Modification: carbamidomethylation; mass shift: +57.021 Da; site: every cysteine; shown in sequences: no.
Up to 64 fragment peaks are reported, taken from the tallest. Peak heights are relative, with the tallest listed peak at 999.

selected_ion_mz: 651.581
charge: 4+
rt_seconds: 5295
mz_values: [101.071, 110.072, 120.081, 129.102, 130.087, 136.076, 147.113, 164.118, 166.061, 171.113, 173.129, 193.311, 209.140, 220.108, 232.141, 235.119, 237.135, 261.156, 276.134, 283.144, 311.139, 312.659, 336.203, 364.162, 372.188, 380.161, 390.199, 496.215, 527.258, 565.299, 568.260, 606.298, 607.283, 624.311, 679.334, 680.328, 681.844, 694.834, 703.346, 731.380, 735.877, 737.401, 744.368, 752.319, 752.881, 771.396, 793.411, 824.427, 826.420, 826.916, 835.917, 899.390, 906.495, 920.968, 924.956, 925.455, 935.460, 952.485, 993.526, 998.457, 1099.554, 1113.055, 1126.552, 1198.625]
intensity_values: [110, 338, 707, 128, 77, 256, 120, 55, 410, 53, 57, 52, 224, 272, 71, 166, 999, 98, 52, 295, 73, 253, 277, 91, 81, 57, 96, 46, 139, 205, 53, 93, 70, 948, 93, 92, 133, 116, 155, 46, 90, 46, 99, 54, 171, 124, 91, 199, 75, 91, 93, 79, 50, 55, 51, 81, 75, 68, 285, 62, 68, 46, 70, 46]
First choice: VHVGDEDFVHLR[Deamidated]VFQSLPHENK (0.95)
Molecular formula: C117H175N33O35
Calculated mass: 2602.2928 Da
Matched intensity: 68%
Cleavages seen: 16 of 21
Organism: Homo sapiens
Neutral mass: 2602.295 Da
Residues the ladder does not order: V1-H2, G4-D7, L11-R12
Marked peaks: 237.135 is b2 | 624.311 is y5 | 120.081 is imm(F) | 110.072 is imm(H) | 336.203 is b3 | 312.659 is y5++ | 209.140 is a2 | 824.427 is y7 | 752.881 is b13++ | 235.119 is PH internal | 703.346 is b12++ | 527.258 is y4 | 129.102 is y1-H2O | 147.113 is y1 | 694.834 is b12-NH3++ | 101.071 is imm(Q) | 744.368 is b13-NH3++ | 261.156 is y2 | 390.199 is y3 | 606.298 is y5-H2O | 364.162 is PHE internal | 826.916 is b14++ M+1 | 925.455 is b16-NH3++ | 372.188 is y3-H2O | 899.390 is b8 | 130.087 is y1-NH3 | 935.460 is y8-NH3 | 826.420 is b14++ | 607.283 is y5-NH3 | 1099.554 is y9 | 952.485 is y8 | 998.457 is b9 | 752.319 is b7 | 568.260 is b10++ | 276.134 is FQ internal | 924.956 is b16-H2O++ | 1198.625 is y10 | 737.401 is y6

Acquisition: Sample organism: Homo sapiens. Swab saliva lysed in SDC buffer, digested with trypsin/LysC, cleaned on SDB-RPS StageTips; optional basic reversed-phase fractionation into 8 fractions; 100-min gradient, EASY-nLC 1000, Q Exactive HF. Sample conditions: material: saliva; clinical group: healthy; fraction: 3. Digestion of the proteins employed trypsin. Spectra were acquired by HCD fragmentation.